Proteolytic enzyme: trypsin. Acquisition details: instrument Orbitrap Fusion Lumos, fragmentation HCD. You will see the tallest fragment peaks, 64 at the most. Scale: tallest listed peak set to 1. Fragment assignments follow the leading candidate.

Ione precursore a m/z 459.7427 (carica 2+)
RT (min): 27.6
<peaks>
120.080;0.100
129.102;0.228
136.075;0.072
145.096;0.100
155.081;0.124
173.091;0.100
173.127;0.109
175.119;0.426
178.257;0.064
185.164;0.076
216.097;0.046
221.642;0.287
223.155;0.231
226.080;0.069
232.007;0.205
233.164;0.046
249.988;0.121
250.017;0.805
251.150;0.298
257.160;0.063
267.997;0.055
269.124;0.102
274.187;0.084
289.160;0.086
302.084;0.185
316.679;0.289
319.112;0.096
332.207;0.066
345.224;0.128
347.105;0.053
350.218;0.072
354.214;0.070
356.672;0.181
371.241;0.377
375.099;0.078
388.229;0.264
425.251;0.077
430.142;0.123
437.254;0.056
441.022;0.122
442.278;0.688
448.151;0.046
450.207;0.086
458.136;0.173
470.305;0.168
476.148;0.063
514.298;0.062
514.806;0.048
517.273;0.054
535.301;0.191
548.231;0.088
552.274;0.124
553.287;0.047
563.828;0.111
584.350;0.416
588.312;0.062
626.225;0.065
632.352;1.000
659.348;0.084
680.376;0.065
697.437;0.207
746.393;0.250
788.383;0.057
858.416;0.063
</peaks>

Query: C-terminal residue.
Arginine, R.

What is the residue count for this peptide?
Residues: 8.

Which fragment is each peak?
  175.119 y1 +R
  289.160 y2 +N
  388.229 y3 +V
  535.301 y4 +F
  632.352 y5 +P
  316.679 y5^2+
  746.393 y6 +N
  173.091 b2 +AT
  155.081 b2-H2O
  269.124 b3-H2O
  145.096 a2
  120.080 immonium F

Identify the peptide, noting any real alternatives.
ATNPFVNR
How sure: 0.99
Probable co-eluting peptide: HLVSDKLNVPVR [z=3] - b2 251.150, y2 274.187, b3 350.218, y3 371.241, y4 470.305, b5 552.274, y5 584.350, b6 680.376, y6 697.437